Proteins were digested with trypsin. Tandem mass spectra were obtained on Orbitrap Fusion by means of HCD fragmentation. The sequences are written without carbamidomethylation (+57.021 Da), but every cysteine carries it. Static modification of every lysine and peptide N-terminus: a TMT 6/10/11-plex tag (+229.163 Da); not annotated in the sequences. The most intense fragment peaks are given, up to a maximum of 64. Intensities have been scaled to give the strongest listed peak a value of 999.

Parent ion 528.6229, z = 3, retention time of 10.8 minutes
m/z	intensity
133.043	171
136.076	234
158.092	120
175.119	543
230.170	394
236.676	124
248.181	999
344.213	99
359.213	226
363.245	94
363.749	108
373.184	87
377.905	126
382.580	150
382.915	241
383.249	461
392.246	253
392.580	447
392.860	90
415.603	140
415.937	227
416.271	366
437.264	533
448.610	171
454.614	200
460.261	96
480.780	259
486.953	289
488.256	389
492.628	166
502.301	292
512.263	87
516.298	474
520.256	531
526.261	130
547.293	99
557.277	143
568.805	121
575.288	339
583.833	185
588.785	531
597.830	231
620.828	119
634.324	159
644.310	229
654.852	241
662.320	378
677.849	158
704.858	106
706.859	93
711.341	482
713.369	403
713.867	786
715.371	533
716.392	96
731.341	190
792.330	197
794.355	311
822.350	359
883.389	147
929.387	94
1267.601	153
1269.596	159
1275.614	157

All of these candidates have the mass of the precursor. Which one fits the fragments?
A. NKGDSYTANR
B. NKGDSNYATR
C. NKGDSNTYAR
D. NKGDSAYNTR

Best fit: D
Number of matched b and y ions: 7 for A, 8 for B, 7 for C and 10 for D.

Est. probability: 0.99
Peak assignments:
- imm Y, 136.076
- y1-17, 158.092
- y1, 175.119
- tag ion, 230.170
- b1, 344.213
- y3-17, 373.184
- b4^2, 437.264
- b5^2, 480.780
- b6^2, 516.298
- b7^2, 597.830
- y9^2, 620.828
- b8^2, 654.852
- y6, 711.341
- y8, 883.389